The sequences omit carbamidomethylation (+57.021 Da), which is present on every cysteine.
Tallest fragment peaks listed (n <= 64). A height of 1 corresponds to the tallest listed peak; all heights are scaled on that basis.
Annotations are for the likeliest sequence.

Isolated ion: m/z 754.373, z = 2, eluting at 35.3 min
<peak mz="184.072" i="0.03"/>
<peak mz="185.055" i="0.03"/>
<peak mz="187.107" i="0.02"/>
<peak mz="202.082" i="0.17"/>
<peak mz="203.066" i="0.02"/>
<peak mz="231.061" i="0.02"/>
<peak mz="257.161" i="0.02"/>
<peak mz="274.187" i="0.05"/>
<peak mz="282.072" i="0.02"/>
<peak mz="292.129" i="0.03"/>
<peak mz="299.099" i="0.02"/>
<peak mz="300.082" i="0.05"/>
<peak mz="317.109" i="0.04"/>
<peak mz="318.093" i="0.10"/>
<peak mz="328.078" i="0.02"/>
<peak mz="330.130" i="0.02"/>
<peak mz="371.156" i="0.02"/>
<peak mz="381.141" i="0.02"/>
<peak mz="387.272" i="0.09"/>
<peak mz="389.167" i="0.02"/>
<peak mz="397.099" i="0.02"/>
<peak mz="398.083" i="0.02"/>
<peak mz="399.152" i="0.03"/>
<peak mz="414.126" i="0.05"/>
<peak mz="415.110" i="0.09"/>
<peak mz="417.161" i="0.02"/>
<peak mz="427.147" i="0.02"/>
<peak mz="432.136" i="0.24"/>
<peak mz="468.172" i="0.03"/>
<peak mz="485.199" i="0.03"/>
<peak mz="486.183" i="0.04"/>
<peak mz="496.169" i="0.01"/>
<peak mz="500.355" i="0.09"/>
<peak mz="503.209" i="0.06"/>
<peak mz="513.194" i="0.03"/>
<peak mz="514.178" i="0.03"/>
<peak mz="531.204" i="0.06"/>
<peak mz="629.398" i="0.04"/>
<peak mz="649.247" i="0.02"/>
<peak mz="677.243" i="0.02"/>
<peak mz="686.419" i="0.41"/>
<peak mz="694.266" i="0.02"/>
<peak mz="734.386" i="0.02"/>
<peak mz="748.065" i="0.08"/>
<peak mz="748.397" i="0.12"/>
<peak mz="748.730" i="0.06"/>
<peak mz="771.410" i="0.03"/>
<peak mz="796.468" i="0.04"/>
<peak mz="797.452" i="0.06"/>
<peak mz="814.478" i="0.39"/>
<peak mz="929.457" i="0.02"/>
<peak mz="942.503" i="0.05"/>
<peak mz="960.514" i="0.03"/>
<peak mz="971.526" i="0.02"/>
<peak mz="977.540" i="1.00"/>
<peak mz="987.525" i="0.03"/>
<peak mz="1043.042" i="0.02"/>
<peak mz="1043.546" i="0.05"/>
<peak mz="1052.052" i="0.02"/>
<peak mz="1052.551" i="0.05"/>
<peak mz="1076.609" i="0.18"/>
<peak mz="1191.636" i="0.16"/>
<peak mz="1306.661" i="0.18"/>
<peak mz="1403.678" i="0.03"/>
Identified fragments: 274.187 is y2 | 387.272 is y3 | 500.355 is y4 | 629.398 is y5 | 686.419 is y6 | 814.478 is y7 | 977.540 is y8 | 1076.609 is y9 | 1191.636 is y10 | 1306.661 is y11 | 202.082 is b2 | 317.109 is b3 | 432.136 is b4 | 531.204 is b5 | 694.266 is b6 | 257.161 is y2-NH3 | 796.468 is y7-H2O | 797.452 is y7-NH3 | 960.514 is y8-NH3 | 184.072 is b2-H2O | 185.055 is b2-NH3 | 299.099 is b3-H2O | 300.082 is b3-NH3 | 414.126 is b4-H2O | 415.110 is b4-NH3 | 513.194 is b5-H2O | 514.178 is b5-NH3 | 677.243 is b6-NH3 | 503.209 is a5 | 203.066 is internal SD | 231.061 is internal DD | 292.129 is internal YQ | 318.093 is internal SDD | 330.130 is internal DDV | 417.161 is internal SDDV
Rank 1: NSDDVYQGEIIVR (99%)
Molecular formula: C64H102N18O24
Calculated monoisotopic mass: 1506.7314 Da
Matched intensity: 81%
Bonds covered: 10 of 12
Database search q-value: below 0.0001
Taxon: Chaetomium thermophilum
Neutral mass: 1506.731 Da
Order not fixed by the main ion series: N1-S2, V12-R13

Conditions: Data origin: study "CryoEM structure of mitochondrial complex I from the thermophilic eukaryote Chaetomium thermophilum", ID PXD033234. Derived from Thermochaetoides thermophila. Sample conditions: material: purified mitochondrial complex I. The peptides result from digestion with trypsin. Fragmentation: HCD; instrument: Orbitrap Fusion Lumos.